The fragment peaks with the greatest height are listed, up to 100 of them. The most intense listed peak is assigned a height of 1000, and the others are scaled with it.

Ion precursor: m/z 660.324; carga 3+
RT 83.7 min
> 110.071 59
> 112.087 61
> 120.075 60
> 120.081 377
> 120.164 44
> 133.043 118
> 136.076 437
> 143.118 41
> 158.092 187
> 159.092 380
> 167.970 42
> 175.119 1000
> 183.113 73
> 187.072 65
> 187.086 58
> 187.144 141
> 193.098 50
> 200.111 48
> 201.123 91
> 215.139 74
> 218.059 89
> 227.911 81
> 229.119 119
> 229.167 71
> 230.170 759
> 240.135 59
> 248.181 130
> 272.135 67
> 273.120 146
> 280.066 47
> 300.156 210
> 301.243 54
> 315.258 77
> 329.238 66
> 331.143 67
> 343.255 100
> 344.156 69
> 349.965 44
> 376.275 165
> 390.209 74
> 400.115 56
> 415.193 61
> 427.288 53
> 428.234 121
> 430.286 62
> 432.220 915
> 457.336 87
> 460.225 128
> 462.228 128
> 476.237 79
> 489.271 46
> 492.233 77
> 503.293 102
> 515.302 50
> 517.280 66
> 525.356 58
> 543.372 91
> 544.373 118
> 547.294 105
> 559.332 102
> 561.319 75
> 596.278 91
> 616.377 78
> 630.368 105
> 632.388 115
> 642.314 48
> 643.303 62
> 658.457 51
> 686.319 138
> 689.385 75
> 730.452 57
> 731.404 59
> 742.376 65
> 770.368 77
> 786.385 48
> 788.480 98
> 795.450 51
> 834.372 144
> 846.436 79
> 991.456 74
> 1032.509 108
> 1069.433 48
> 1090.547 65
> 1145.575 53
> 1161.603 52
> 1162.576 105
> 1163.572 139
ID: [TMT6plex]-M[Oxidation]DPMNIWDDIITNR (possible); [TMT6plex]-MDPM[Oxidation]NIWDDIITNR (possible)
Peak annotations, assuming the first: 112.09 (immonium R-17); 158.09 (y1-17); 159.09 (immonium W); 175.12 (y1); 230.17 (intact tag); 272.14 (y2-17); 390.21 (y3); 428.23 (b2-64); 492.23 (b2); 503.29 (y4); 616.38 (y5); 731.40 (y6); 770.37 (b5-64); 834.37 (b5); 846.44 (y7); 1032.51 (y8)

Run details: Material from Homo sapiens was analysed. The study asks how N-glycosylation and ER quality control factors limit plasma membrane trafficking of PMP22 and its Charcot-Marie-Tooth disease variants. Myc-tagged wild type, glycosylation-deficient N41Q and unstable L16P PMP22 were expressed in HEK293 cells and co-immunoprecipitated with anti-myc beads; interacting proteins were quantified by TMT 6-plex against mock (untagged) controls. Experimental condition: strain: HEK293; material: cell lysate; treatment: anti-myc co-immunoprecipitation (PMP22 bait); extract: anti-myc immunoprecipitate; method: TMT 6-plex, MudPIT LC-MS/MS. The proteins underwent trypsin digestion. The technique used to fragment the peptides was HCD.